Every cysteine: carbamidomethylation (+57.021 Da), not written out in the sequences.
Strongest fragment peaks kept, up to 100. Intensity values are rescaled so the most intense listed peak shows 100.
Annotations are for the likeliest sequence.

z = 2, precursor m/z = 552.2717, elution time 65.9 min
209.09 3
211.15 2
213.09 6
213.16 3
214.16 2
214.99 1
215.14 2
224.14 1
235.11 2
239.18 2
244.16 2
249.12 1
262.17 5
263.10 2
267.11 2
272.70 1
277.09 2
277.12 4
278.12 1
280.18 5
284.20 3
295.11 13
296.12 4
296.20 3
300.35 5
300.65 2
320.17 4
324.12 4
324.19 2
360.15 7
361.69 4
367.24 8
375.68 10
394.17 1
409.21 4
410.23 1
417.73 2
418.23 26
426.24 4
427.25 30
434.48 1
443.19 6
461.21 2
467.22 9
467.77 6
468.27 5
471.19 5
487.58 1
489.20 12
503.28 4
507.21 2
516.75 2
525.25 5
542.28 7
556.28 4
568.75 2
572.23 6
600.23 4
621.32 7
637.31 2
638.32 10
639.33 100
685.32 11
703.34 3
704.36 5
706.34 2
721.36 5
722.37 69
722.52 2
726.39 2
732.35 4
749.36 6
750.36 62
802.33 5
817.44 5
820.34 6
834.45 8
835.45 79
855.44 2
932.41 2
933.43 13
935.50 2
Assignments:
y2 +EK(+4.03): 280.18
y3 +F: 427.25
y4 +D: 542.28
y5 +P: 639.33
y5^2: 320.17
y6 +T(+79.97): 820.34
y7 +I: 933.43
y7^2: 467.22
y8^2 +V: 516.75
b3 +AVI: 284.20
y2-H2O: 262.17
y3-NH3: 410.23
y4-NH3: 525.25
y5-H2O: 621.32
y6-H3PO4: 722.37
y6-H2O: 802.33
y6-H3PO4^2: 361.69
y7-H3PO4: 835.45
y7-H3PO4^2: 418.23
b4-H3PO4: 367.24
b7-H3PO4: 726.39
b8-H3PO4: 855.44
prec-H3PO4^2: 503.28
internal PD: 213.09
internal VI: 213.16
internal DF-CO: 235.11
internal FE-CO: 249.12
internal DF: 263.10
internal IT(+79.97)-CO: 267.11
internal FE: 277.12
internal IT(+79.97): 295.11
internal PDF: 360.15
internal PDFE: 489.20
Sequences that fit: {"AVIT(+79.97)PDFEK(+4.03)": "99%"}
Chemical formula: C47H71[2H]4N10O18P | Monoisotopic mass: 1102.5249 Da | Mass error: +3.5 ppm | Matched intensity: 65% | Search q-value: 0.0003 | Organism: Homo sapiens

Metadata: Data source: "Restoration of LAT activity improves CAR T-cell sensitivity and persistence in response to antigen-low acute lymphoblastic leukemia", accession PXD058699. Sampled organism(s): Homo sapiens. Protease used: trypsin. How were the spectra acquired? On Q Exactive HF-X, using HCD.